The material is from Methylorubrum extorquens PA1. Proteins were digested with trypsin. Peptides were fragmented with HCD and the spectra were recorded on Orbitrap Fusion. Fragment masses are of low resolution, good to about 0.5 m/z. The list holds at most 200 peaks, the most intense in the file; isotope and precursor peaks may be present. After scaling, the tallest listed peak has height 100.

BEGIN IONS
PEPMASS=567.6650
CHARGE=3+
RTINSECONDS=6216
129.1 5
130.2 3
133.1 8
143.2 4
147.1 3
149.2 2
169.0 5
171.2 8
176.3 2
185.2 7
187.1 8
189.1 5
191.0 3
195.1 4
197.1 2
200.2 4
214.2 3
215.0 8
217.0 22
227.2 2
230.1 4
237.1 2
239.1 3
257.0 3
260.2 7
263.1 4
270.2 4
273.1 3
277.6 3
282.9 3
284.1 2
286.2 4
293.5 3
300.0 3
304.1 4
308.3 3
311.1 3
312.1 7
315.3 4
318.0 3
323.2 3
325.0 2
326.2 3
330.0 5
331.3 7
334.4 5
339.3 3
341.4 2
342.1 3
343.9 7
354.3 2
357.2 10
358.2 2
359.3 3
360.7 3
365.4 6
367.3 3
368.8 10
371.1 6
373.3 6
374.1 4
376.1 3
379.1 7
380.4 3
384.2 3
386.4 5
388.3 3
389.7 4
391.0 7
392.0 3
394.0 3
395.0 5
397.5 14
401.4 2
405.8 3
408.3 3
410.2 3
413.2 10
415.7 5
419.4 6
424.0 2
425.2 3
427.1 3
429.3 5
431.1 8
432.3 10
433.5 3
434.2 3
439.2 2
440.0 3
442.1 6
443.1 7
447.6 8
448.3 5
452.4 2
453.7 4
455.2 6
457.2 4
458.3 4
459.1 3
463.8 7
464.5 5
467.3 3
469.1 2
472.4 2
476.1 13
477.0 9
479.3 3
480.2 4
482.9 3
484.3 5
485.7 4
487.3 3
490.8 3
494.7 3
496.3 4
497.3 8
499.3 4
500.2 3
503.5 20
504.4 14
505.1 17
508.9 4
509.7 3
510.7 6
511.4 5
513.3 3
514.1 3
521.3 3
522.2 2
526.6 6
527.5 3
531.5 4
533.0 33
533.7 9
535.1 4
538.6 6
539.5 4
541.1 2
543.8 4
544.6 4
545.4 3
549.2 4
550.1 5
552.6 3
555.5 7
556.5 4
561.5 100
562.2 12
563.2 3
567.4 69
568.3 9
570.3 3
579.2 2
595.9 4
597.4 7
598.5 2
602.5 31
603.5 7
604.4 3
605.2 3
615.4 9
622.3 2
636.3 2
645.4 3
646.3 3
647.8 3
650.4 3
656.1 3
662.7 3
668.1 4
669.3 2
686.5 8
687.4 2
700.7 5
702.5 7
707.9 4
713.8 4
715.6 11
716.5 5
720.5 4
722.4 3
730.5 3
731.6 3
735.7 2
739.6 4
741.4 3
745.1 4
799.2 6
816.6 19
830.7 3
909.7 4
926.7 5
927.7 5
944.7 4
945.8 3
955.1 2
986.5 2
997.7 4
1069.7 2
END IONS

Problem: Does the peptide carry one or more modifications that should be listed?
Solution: None.

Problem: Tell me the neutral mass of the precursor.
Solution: Mass (neutral) 1699.973 Da, computed as (m/z − 1.00728) × 3.

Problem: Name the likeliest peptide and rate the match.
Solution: TDLTLAAAQTLVATALK (very strong)

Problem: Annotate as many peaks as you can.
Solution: 602.5 is y6, 217.0 is b2, 503.5 is y5, 816.6 is y8, 715.6 is y7, 432.3 is y4, 413.2 is b4-H2O, 615.4 is b6, 431.1 is b4, 260.2 is y2, 331.3 is y3, 603.5 is y6 iso1, 716.5 is y7 iso1, 986.5 is b10

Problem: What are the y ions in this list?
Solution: y2, y3, y4, y5, y6, y7 and y8.

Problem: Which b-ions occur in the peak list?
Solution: b2, b4, b6 and b10.

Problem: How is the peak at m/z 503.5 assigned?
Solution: Assignment for m/z 503.5: y5, i.e. the last 5 residues (ATALK), charge 1+.

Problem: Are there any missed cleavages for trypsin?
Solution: It has none.